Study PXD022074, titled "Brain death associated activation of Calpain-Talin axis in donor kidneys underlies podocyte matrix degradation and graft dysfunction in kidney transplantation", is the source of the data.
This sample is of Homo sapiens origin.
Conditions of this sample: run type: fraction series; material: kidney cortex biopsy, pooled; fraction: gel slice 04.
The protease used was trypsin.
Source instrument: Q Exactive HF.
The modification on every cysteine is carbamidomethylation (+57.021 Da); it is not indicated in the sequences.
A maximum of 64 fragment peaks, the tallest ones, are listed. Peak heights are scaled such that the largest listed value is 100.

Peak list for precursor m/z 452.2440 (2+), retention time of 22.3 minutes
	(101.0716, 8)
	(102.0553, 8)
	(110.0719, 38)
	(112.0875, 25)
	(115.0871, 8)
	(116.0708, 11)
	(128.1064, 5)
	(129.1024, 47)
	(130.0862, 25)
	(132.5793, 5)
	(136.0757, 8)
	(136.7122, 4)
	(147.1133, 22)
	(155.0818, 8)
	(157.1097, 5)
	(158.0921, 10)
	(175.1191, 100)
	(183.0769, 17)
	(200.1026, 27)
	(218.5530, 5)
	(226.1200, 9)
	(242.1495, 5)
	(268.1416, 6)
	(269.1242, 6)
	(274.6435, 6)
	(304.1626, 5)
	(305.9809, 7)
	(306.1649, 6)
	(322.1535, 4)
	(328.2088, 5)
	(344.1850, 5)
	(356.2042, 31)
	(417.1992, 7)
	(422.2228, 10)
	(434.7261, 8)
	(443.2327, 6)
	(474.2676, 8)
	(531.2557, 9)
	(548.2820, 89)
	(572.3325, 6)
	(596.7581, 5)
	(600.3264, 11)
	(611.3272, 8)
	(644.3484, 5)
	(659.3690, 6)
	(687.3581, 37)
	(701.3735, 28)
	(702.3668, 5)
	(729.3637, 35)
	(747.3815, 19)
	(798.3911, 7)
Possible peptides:
* AQRPFER - medium
Precursor neutral mass: 902.473 Da
Fragment annotation:
y1+: 175.1191
y2+: 304.1626
y4+: 548.2820
y4++: 274.6435
b2+: 200.1026
b3+: 356.2042
b5+: 600.3264
b6+: 729.3637
y1-H2O+: 157.1097
y1-NH3+: 158.0921
y4-NH3+: 531.2557
y5-NH3+: 687.3581
y5-NH3++: 344.1850
b2-NH3+: 183.0769
a3+: 328.2088
a5+: 572.3325
a6+: 701.3735
precursor-H2O++: 443.2327
immonium Q: 101.0716
immonium E: 102.0553
immonium R-NH3: 112.0875